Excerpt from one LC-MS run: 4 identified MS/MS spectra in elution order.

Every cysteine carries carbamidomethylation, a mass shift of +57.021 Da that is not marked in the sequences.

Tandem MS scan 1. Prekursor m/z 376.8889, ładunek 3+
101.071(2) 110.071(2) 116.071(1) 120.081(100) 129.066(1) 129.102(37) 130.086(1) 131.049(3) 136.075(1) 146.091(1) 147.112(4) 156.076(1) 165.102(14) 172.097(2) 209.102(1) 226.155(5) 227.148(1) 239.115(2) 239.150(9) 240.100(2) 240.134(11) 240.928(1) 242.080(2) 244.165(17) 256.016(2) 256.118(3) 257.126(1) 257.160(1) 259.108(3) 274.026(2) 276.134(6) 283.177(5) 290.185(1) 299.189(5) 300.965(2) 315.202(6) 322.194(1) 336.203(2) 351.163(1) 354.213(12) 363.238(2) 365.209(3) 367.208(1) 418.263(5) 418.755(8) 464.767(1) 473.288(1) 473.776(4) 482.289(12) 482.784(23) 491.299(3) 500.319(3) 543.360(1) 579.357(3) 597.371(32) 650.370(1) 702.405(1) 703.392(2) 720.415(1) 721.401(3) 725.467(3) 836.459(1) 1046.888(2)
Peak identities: 101.071 imm Q; 120.081 imm F; 129.102 y(1)-18; 130.086 y(1)-17; 147.112 y(1); 226.155 y(2)-18; 244.165 y(2); 257.126 int. QQ; 257.160 int. QK; 259.108 b(2)-17; 276.134 b(2); 283.177 int. KPG; 299.189 y(6)^2; 315.202 y(3); 354.213 int. QKP; 363.238 y(7)^2; 418.755 y(8)-17^2; 482.784 y(9)-17^2; 491.299 y(9)^2; 500.319 y(5); 597.371 y(6); 725.467 y(7)
Assignment: FQQKPGKAPK
Match probability: 0.99
Calculated monoisotopic mass: 1127.6451 Da | Bonds covered: 8 of 9

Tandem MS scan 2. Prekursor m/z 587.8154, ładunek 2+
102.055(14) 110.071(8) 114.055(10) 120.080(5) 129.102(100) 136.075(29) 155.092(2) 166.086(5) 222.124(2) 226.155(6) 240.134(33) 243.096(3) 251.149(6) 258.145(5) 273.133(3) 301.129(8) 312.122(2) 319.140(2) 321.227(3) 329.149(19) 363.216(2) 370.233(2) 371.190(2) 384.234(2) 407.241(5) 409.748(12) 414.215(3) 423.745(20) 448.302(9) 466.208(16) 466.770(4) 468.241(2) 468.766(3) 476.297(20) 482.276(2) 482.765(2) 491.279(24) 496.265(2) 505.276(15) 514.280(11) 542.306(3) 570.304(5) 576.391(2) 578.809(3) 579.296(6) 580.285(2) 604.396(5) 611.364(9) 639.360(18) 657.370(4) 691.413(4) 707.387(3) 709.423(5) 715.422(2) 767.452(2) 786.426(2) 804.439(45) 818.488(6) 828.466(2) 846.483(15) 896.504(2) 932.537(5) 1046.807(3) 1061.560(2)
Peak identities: 102.055 imm E; 110.071 imm H; 114.055 b(1); 120.080 imm F; 136.075 imm Y; 166.086 y(1); 226.155 int. KP; 240.134 int. EK-18; 243.096 b(2); 251.149 int. LH; 258.145 int. EK; 273.133 int. HY-28; 301.129 int. HY; 329.149 y(2); 371.190 b(3); 414.215 int. LHY; 423.745 b(7)^2; 466.208 y(3); 466.770 y(7)^2; 468.241 b(4); 476.297 int. PKLH; 496.265 b(8)-18^2; 505.276 b(8)^2; 542.306 int. KLHY; 578.809 precursor-18^2; 579.296 y(4); 639.360 int. PKLHY; 691.413 b(6)-18; 707.387 y(5); 709.423 b(6); 804.439 y(6); 818.488 a(7); 828.466 b(7)-18; 846.483 b(7); 932.537 y(7)
Assignment: [Acetyl]-AEKPKLHYF
Match probability: 0.99
Calculated monoisotopic mass: 1173.6182 Da | Bonds covered: 8 of 8

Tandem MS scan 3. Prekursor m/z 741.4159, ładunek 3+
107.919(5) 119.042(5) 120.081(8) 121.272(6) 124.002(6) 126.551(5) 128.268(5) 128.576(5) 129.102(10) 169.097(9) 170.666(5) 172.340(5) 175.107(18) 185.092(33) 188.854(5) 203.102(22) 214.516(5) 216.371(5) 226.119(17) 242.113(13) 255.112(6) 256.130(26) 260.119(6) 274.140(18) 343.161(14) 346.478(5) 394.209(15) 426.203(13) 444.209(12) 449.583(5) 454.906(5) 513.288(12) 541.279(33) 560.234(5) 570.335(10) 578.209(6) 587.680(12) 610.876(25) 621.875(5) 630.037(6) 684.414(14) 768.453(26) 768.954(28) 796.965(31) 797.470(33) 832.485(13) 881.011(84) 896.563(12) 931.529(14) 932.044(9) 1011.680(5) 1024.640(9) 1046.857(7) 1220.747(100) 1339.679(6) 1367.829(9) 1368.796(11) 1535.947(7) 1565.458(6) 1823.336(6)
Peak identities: 120.081 imm F; 169.097 int. PA; 175.107 a(2); 185.092 b(2)-18; 203.102 b(2); 226.119 int. QP; 256.130 b(3)-18; 274.140 b(3); 343.161 b(4)-18; 394.209 int. PAGPA; 444.209 b(5)-18; 541.279 int. PAGPAF; 570.335 y(5); 610.876 y(11)^2; 684.414 y(12)^2; 768.453 y(14)^2; 768.954 y(14)^2 13C; 796.965 y(15)^2; 797.470 y(15)^2 13C; 832.485 y(16)^2; 881.011 y(17)^2; 896.563 y(8); 931.529 y(18)^2; 1220.747 y(11); 1367.829 y(12)
Assignment: TTASTPAGPAFPVQVKVAQPVR
Match probability: 0.99
Calculated monoisotopic mass: 2221.2219 Da | Bonds covered: 11 of 21

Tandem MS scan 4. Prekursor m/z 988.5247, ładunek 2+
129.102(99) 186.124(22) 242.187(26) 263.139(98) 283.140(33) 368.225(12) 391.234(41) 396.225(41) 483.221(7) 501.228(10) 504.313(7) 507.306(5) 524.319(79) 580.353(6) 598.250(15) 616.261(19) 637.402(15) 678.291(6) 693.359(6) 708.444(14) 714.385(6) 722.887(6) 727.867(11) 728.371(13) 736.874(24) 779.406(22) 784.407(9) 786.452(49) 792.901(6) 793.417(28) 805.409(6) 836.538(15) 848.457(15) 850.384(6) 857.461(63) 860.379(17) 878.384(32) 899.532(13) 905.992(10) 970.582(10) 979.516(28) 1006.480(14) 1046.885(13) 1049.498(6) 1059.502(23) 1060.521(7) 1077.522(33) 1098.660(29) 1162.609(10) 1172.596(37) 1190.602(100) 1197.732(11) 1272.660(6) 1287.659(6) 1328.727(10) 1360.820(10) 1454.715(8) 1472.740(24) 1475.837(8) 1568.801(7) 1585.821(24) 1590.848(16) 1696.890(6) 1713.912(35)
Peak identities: 186.124 int. GK; 242.187 int. LK; 263.139 y(2); 283.140 int. PGQ; 391.234 y(3); 396.225 int. LPGQ; 483.221 b(5)-18; 501.228 b(5); 504.313 y(4); 524.319 int. PGQLK; 598.250 b(6)-18; 616.261 b(6); 727.867 b(14)-18^2; 728.371 b(14)-17^2; 736.874 b(14)^2; 784.407 b(15)-18^2; 786.452 y(7); 793.417 b(15)^2; 848.457 b(16)-18^2; 857.461 b(16)^2; 860.379 b(8)-18; 878.384 b(8); 899.532 y(8); 905.992 b(17)^2; 970.582 y(9); 979.516 precursor-18^2; 1006.480 b(9); 1059.502 b(10)-18; 1077.522 b(10); 1098.660 y(10); 1162.609 a(11); 1172.596 b(11)-18; 1190.602 b(11); 1197.732 y(11); 1287.659 b(12); 1360.820 y(12); 1454.715 b(14)-18; 1472.740 b(14); 1475.837 y(13); 1568.801 b(15)-17; 1585.821 b(15); 1590.848 y(14); 1696.890 b(16)-17; 1713.912 b(16)
Assignment: EAGKDDYVKALPGQLKPF
Match probability: 0.99
Calculated monoisotopic mass: 1975.0415 Da | Bonds covered: 13 of 17

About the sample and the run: Sample species: Homo sapiens. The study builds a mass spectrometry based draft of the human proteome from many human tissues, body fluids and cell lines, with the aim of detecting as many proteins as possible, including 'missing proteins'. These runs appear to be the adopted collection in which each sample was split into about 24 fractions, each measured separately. Fragmentation type: HCD.